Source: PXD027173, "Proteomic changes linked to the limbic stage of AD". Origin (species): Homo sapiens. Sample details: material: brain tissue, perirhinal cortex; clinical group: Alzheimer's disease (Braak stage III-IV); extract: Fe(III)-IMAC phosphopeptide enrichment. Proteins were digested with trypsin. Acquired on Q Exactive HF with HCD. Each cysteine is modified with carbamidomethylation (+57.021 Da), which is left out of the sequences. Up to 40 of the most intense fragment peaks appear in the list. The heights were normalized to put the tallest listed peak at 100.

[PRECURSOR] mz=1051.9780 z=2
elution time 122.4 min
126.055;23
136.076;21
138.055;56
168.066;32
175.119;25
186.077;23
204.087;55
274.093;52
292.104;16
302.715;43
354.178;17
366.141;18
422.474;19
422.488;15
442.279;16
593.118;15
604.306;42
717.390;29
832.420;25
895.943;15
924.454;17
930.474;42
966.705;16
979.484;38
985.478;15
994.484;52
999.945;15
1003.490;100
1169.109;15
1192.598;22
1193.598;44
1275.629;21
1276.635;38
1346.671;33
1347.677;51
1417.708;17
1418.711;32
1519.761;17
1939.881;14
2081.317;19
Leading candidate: GTGGVDTAAT(ph)GGVFDISNLDR
Probability correct: 90%
Not ruled out: -
Modified residues: phosphorylation on T10
Calculated monoisotopic mass: 2101.9317 Da
Bond coverage: 6 of 20
Stretches of unproven order: G1-T10, G11-V13, S17-D20
Marked peaks:
m/z 1347.677: y13-98+i
m/z 604.306: y5
m/z 979.484: y8
m/z 1346.671: y13-98
m/z 717.390: y6
m/z 832.420: y7
m/z 175.119: y1
m/z 1192.598: y11
m/z 1275.629: y12-98
m/z 1417.708: y14-98
m/z 354.178: b5-18